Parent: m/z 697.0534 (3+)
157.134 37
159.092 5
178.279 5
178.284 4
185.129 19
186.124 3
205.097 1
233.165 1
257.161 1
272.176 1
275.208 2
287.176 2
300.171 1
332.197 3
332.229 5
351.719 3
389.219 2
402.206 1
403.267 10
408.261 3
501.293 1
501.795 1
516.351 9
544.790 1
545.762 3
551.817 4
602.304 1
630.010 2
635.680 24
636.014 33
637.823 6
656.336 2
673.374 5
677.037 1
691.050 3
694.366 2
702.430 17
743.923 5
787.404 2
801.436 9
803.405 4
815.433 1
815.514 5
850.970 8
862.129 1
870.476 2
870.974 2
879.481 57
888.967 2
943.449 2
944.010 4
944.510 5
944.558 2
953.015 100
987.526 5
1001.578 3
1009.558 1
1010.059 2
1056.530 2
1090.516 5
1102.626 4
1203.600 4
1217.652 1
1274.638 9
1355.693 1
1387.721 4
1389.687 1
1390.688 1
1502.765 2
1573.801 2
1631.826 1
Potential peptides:
* ALFGVDRLDTGEIWIAGKK (high, 99%)
Elemental formula: C96H153N25O27
Calculated mass: 2088.1368 Da
Precursor error: +0.8 ppm
Matched intensity: 78%
Bond coverage: 16 of 18
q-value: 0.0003
Protein match: Ribose import ATP-binding protein RbsA (rbsA, P36947)
Protein positions: 296-314
Order not fixed by the main ion series: R7-L8
Peak labels:
| m/z | ion |
|---|---|
| 157.134 | a2 |
| 159.092 | imm. W |
| 185.129 | b2 |
| 186.124 | int(GK) |
| 205.097 | int(FG) |
| 257.161 | int(AGK) |
| 272.176 | int(IW-CO) |
| 275.208 | y2 |
| 300.171 | int(IW) |
| 332.197 | b3 |
| 332.229 | y3 |
| 351.719 | y6 2+ |
| 389.219 | b4 |
| 403.267 | y4 |
| 408.261 | y7 2+ |
| 501.293 | y9 2+ |
| 501.795 | y9 2+ 13C |
| 516.351 | y5 |
| 544.790 | b10 2+ |
| 551.817 | y10 2+ |
| 635.680 | y17 3+ |
| 636.014 | y17 3+ 13C |
| 637.823 | b12 2+ |
| 673.374 | y18 3+ |
| 691.050 | p-H2O 3+ |
| 694.366 | b13 2+ |
| 702.430 | y6 |
| 743.923 | y13 2+ |
| 787.404 | b14 2+ |
| 801.436 | y14 2+ |
| 815.514 | y7 |
| 850.970 | y15 2+ |
| 870.974 | y16-NH3 2+ |
| 944.010 | y17-H2O 2+ |
| 944.510 | y17-NH3 2+ |
| 944.558 | y8 |
| 953.015 | y17 2+ |
| 987.526 | b9 |
| 1001.578 | y9 |
| 1009.558 | y18 2+ |
| 1010.059 | y18 2+ 13C |
| 1102.626 | y10 |
| 1217.652 | y11 |
| 1274.638 | b12 |
| 1387.721 | b13 |
| 1573.801 | b14 |

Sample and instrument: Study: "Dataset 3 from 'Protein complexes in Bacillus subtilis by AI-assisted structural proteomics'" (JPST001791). The biological source of the sample is Bacillus subtilis subsp. subtilis str. 168. The proteins underwent trypsin digestion. Data acquired on Orbitrap Fusion Lumos.